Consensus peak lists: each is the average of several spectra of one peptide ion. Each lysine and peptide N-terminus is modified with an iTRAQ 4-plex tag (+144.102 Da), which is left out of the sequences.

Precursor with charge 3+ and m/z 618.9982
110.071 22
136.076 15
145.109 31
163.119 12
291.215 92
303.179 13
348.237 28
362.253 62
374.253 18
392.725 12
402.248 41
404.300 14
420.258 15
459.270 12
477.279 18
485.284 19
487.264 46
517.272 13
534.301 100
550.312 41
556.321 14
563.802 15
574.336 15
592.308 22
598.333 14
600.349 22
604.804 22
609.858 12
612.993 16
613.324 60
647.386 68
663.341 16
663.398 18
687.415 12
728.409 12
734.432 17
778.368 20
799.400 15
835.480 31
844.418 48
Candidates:
- ILNEDDINHLNEK (prob. 99%)
Calculated monoisotopic mass: 1853.9727 Da
Share of listed intensity explained: 52%
Backbone bonds with an ion: 8 of 12
Order not shown by the fragments: L2-D5, I7-N8
Interpreted peaks:
ion	m/z
Imm-H	110.071
cleaved tag	145.109
y1	291.215
y5 2+	392.725
y2-H2O	402.248
y2	420.258
y3-NH3	517.272
y3	534.301
y8 2+	563.802
b9 2+	604.804
precursor-H2O 3+	612.993
precursor-NH3 3+	613.324
y4	647.386
y12 2+	799.400
b6	844.418

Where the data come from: Biological source: Plasmodium falciparum. Precursor fragmentation: HCD.